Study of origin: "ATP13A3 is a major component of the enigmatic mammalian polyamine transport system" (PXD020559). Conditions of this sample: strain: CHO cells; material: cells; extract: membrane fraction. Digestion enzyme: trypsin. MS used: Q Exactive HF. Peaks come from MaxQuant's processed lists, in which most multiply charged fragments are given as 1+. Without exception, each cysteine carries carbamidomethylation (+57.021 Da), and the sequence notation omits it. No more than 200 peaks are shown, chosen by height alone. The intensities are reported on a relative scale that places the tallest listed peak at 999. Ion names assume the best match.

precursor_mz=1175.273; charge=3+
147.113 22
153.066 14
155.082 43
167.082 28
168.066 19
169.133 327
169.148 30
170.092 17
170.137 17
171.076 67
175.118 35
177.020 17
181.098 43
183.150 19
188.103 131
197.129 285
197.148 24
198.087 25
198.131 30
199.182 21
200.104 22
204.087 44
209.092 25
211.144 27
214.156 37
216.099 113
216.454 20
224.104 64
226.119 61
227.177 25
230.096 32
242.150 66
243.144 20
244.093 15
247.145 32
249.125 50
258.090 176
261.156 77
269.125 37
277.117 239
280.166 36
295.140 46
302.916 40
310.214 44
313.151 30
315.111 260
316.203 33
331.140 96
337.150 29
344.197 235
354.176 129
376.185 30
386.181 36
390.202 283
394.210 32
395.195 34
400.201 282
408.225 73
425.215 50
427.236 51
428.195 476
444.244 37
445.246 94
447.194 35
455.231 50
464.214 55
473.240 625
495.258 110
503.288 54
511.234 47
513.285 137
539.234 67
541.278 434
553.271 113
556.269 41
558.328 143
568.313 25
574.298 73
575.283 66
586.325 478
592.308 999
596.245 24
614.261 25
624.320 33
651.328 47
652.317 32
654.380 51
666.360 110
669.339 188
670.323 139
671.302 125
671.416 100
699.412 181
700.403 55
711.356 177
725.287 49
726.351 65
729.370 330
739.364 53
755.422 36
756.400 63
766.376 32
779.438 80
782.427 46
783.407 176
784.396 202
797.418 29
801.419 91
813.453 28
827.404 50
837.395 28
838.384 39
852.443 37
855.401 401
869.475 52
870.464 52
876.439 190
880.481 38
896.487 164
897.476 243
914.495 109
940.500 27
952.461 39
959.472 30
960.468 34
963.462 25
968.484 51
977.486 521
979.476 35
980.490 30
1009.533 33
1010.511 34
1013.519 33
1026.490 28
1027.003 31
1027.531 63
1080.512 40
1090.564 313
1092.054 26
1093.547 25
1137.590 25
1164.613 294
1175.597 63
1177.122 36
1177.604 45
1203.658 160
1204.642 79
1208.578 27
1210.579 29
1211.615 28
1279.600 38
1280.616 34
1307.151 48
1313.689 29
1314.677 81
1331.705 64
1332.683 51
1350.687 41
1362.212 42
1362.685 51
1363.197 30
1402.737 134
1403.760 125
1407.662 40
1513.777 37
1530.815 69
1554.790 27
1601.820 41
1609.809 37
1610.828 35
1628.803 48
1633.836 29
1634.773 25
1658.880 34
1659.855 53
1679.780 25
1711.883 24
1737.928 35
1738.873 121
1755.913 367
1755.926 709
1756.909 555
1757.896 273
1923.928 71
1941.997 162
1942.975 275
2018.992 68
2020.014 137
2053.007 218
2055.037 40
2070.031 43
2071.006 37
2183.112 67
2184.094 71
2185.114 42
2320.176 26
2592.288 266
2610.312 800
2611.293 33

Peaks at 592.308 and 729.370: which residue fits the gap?
The interval measures 137.062 and matches histidine (H), residue mass 137.059.

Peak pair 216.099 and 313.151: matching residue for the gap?
That is a gap of 97.052, so it matches proline (P) (residue mass 97.053).

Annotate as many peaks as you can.
147.113 y1, 155.082 internal-PG, 169.133 internal-PV-CO, 170.137 internal-PV-CO isotope, 183.150 internal-LP-CO, 188.103 a2, 197.129 internal-PV, 198.087 b2-H2O, 198.131 internal-PV isotope, 199.182 internal-LL-CO, 200.104 internal-AQ, 211.144 internal-LP, 214.156 internal-IQ-CO, 216.099 b2, 226.119 internal-PGA, 227.177 internal-LL, 230.096 internal-PC-CO, 242.150 internal-IQ, 243.144 y2-H2O, 247.145 internal-VF, 249.125 internal-TF, 258.090 internal-PC, 261.156 y2, 277.117 internal-FE, 295.140 b3-H2O, 313.151 b3, 315.111 internal-PCG, 344.197 internal-PVF, 354.176 internal-PGAQ, 376.185 internal-VFE, 386.181 internal-TFH, 390.202 internal-FEL, 394.210 b4-H2O, 395.195 b4-NH3, 408.225 y3, 425.215 internal-PGAQA, 428.195 internal-LPCG, 445.246 internal-TPVF, 473.240 internal-PVFE, 495.258 y4, 503.288 internal-FELL, 541.278 b5-H2O, 553.271 internal-PGAQAQ, 574.298 y5-H2O, 575.283 y5-NH3, 586.325 internal-PVFEL, 592.308 y5, 666.360 y11++, 669.339 internal-PCGIIQ, 670.323 b6-H2O, 671.302 b6-NH3, 699.412 internal-PVFELL, 711.356 y6-H2O, 729.370 y6, 783.407 b7-H2O, 784.396 b7-NH3, 801.419 b7, 869.475 y16-H2O++, 876.439 y7, 896.487 b8-H2O, 897.476 b8-NH3, 914.495 b8, 959.472 y8-H2O, 960.468 y8-NH3, 977.486 y8, 1090.564 y9, 1092.054 y20++, 1177.122 y22++, 1203.658 y10, 1210.579 b11-H2O, 1313.689 y11-H2O, 1314.677 y11-NH3, 1331.705 y11, 1362.212 y25++, 1402.737 y12, 1513.777 y13-NH3, 1530.815 y13, 1601.820 y14, 1658.880 y15, 1737.928 y16-H2O, 1738.873 y16-NH3, 1755.913 y16, 1756.909 y16 isotope, 1941.997 y18, 2053.007 y19-NH3, 2070.031 y19, 2183.112 y20, 2592.288 y24-H2O, 2610.312 y24

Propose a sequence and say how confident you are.
1. NTPVFELLPCGIIQGEPGAQAQLITFHPSFNK: confident, 99%